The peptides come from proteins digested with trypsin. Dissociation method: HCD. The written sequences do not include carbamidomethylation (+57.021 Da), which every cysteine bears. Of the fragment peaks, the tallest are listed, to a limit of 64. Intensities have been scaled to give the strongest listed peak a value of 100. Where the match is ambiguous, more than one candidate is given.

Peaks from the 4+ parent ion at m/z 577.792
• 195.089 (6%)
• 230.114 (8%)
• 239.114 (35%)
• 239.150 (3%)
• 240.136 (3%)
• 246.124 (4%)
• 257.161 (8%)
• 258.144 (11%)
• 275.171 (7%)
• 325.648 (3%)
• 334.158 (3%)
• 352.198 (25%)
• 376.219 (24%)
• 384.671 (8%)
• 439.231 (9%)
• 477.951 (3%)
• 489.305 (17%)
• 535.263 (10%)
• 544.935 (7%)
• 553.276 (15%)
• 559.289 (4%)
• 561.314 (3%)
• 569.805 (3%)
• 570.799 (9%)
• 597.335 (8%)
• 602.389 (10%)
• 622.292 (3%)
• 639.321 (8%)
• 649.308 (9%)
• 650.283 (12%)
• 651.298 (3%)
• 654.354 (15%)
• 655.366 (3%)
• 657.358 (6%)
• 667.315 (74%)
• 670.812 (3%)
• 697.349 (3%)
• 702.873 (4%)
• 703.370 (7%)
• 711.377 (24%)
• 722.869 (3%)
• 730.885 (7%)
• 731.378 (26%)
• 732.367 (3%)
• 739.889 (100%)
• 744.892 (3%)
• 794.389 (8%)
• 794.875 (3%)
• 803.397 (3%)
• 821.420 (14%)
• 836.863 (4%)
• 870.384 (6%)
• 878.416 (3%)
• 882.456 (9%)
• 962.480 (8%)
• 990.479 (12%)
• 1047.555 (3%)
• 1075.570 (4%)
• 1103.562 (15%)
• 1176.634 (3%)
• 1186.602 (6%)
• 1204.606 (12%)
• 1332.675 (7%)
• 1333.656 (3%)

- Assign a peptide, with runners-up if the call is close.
  THISNNYGNNFRNSSLLTQK - firm, 99%

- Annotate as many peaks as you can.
  739.889 is y13^2 | 667.315 is b6 | 239.114 is b2 | 731.378 is y13-17^2 | 352.198 is b3 | 376.219 is y3 | 711.377 is y12^2 | 489.305 is y4 | 553.276 is b5 | 654.354 is y11^2 | 821.420 is y14^2 | 650.283 is b6-17 | 258.144 is y2-17 | 535.263 is b5-18 | 602.389 is y5 | 649.308 is b6-18 | 439.231 is b4 | 597.335 is y10^2 | 639.321 is a6 | 257.161 is y2-18 | 230.114 is int(TQ) | 730.885 is y13-18^2 | 275.171 is y2 | 325.648 is b6-17^2 | 1176.634 is y10-17 | 334.158 is b6^2

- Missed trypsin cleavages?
  1, namely after R12.

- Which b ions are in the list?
  b2, b3, b4, b5 and b6.